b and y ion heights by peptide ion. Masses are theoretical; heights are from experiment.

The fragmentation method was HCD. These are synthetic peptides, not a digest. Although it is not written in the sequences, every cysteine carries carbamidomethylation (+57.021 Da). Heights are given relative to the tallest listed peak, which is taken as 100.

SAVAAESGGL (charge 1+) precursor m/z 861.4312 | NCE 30
132.102 : 14 "y1"
189.123 : 20 "y2"
246.145 : 18 "y3"
258.145 : 100 "b3"
329.182 : 99 "b4"
333.177 : 45 "y4"
400.219 : 82 "b5"
462.219 : 32 "y5"
529.262 : 61 "b6"
533.257 : 34 "y6"
604.294 : 24 "y7"

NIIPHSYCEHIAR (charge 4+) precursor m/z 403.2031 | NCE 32
175.119 : 26 "y1"
228.134 : 5 "b2"
246.156 : 37 "y2"
248.653 : 20 "y4^2"
359.240 : 41 "y3"
391.514 : 100 "y9^3"
393.190 : 29 "y6^2"
417.857 : 22 "b10^3"
423.865 : 91 "y10^3"
474.721 : 16 "y7^2"
496.299 : 35 "y4"
518.237 : 68 "y8^2"
586.767 : 46 "y9^2"
625.342 : 20 "y5"
635.293 : 8 "y10^2"
785.372 : 32 "y6"
948.436 : 16 "y7"
1035.468 : 36 "y8"

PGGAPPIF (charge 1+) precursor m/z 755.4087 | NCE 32
212.103 : 2 "b3"
279.170 : 2 "y2"
283.140 : 8 "b4"
376.223 : 10 "y3"
380.193 : 12 "b5"
473.276 : 100 "y4"
477.246 : 3 "b6"
590.330 : 8 "b7"

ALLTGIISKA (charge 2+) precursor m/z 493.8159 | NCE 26
185.128 : 100 "b2"
218.150 : 10 "y2"
298.213 : 25 "b3"
305.182 : 25 "y3"
345.213 : 2 "y7^2"
399.260 : 14 "b4"
401.755 : 20 "y8^2"
418.266 : 24 "y4"
449.292 : 10 "b9^2"
456.282 : 6 "b5"
458.297 : 2 "y9^2"
531.350 : 8 "y5"
569.366 : 8 "b6"
588.372 : 58 "y6"
682.450 : 2 "b7"
689.419 : 98 "y7"
769.482 : 1 "b8"
802.503 : 100 "y8"
915.587 : 3 "y9"

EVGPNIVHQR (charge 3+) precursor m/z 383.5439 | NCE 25
175.119 : 5 "y1"
220.622 : 5 "y3^2"
229.118 : 3 "b2"
270.156 : 8 "y4^2"
303.178 : 12 "y2"
326.698 : 9 "y5^2"
383.720 : 34 "y6^2"
423.727 : 3 "b8^2"
432.246 : 32 "y7^2"
440.236 : 38 "y3"
460.757 : 100 "y8^2"
510.291 : 2 "y9^2"
539.305 : 44 "y4"
652.389 : 14 "y5"
766.432 : 12 "y6"

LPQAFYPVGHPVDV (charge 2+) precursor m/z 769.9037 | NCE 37
118.086 : 3 "y1"
211.144 : 52 "b2"
233.113 : 13 "y2"
332.182 : 7 "y3"
339.203 : 30 "b3"
410.240 : 43 "b4"
429.234 : 100 "y4"
555.790 : 4 "b10^2"
557.308 : 12 "b5"
566.293 : 15 "y5"
623.315 : 33 "y6"
713.362 : 3 "y13^2"
720.372 : 15 "b6"
722.383 : 9 "y7"
819.436 : 67 "y8"
973.514 : 4 "b9"
982.499 : 24 "y9"
1110.573 : 3 "b10"
1129.568 : 12 "y10"
1200.605 : 16 "y11"
1328.663 : 3 "y12"

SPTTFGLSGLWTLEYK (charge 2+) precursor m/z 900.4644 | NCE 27
185.092 : 18 "b2"
286.140 : 18 "b3"
310.176 : 24 "y2"
387.187 : 20 "b4"
439.219 : 14 "y3"
552.303 : 11 "y4"
653.350 : 19 "y5"
704.361 : 8 "b7"
839.430 : 17 "y6"
856.948 : 9 "y15^2"
1009.535 : 29 "y8"
1096.567 : 77 "y9"
1209.651 : 27 "y10"
1266.673 : 100 "y11"
1413.741 : 55 "y12"
1615.837 : 16 "y14"

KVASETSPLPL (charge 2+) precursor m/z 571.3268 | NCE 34
229.155 : 100 "y2"
342.239 : 1 "y3"
515.282 : 1 "b5"
616.330 : 1 "b6"
703.362 : 6 "b7"
800.415 : 2 "b8"
913.499 : 16 "b9"

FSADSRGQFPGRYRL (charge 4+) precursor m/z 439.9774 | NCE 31
132.102 : 2 "y1"
235.108 : 3 "b2"
446.246 : 47 "y11^3"
484.588 : 5 "y12^3"
508.267 : 29 "y13^3"
537.278 : 100 "y14^3"
547.299 : 3 "y9^2"